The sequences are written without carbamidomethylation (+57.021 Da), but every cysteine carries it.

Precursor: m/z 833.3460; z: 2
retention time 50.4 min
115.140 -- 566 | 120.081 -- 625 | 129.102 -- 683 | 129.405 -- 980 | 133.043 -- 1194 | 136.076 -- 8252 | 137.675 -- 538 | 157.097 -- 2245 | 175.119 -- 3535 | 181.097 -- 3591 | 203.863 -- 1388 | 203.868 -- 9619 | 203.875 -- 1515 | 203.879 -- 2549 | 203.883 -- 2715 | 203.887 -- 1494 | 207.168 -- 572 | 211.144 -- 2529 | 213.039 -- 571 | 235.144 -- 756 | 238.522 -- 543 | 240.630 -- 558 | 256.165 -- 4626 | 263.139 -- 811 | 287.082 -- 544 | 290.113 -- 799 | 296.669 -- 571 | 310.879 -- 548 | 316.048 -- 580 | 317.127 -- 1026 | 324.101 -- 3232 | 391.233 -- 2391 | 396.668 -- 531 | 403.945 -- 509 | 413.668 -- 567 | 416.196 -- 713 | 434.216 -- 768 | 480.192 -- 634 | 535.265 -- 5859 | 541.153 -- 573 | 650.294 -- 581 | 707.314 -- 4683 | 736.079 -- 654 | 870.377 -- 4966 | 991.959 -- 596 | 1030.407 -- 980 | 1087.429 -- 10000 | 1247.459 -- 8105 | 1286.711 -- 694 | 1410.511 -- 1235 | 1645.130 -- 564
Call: VGVYCGCYGDTCVR (firm, 99%)
Theoretical neutral mass: 1664.6745 Da
Mass error: +1.7 ppm
Matched intensity: 60%
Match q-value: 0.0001
Fragment annotation: y1 175.119 | y3 434.216 | y4 535.265 | y5 650.294 | y6 707.314 | y7 870.377 | y8 1030.407 | y9 1087.429 | y10 1247.459 | y11 1410.511 | b2 157.097 | b3 256.165 | a2 129.102 | int VY-CO 235.144 | int VY 263.139 | int YC 324.101 | int GVYC 480.192 | int YCGC 541.153 | C(cam) immonium 133.043 | Y immonium 136.076

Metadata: Cleavage enzyme: trypsin. The experiment used Q Exactive as its mass spectrometer.